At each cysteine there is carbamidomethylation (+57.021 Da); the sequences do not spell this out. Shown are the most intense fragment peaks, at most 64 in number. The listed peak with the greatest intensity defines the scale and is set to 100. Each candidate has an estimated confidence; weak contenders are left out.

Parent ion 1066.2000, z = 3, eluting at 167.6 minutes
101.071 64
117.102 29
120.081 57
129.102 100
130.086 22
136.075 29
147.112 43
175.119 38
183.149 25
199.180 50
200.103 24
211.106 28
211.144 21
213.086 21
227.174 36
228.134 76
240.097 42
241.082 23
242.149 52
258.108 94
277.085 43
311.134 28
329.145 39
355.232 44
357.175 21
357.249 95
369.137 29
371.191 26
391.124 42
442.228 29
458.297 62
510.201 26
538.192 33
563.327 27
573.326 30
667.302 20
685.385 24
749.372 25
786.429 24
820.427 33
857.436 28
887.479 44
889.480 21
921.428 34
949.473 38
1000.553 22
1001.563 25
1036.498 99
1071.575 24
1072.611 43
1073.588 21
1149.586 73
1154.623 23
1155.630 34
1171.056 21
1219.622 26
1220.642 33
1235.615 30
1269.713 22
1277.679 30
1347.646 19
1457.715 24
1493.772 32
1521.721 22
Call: VQEQELKSEFEQNLSEKLSEQELQFR at M+1 90%
Modified residues: none; Matched intensity: 28%; Bonds covered: 11 of 25; From protein: MICOS complex subunit MIC60 (IMMT, Q16891); Organism: Homo sapiens; Order not fixed by the main ion series: V1-Q2, Q4-K7, S8-E11, Q12-E16, Q21-E22, L23-F25
Assignments: 1036.498 y8+; 228.134 b2+; 1149.586 y9+; 101.071 Imm-Q; 120.081 Imm-F; 175.119 y1+; 949.473 y7+; 820.427 y6+; 1277.679 y10+; 211.106 b2-NH3+; 563.327 y4+; 371.191 int(QEL); 1171.056 y19++; 357.175 b3+; 1347.646 b11+

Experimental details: The sample material stems from Homo sapiens. Systematic proteome study of primary human endothelial cells and fibroblasts activated with interleukin 1-beta, fractionated into secreted, cytoplasmic and nuclear proteins to define cell type-specific inflammatory signatures. This dataset holds the nuclear protein fraction of stimulated endothelial cells (HUVEC). Recorded for this sample: strain: HUVEC (primary human umbilical vein endothelial cells); material: endothelial cells; treatment: interleukin 1-beta; extract: nuclear protein fraction; method: label-free DDA, Q Exactive. Proteolytic enzyme: trypsin. Peptides were fragmented with HCD.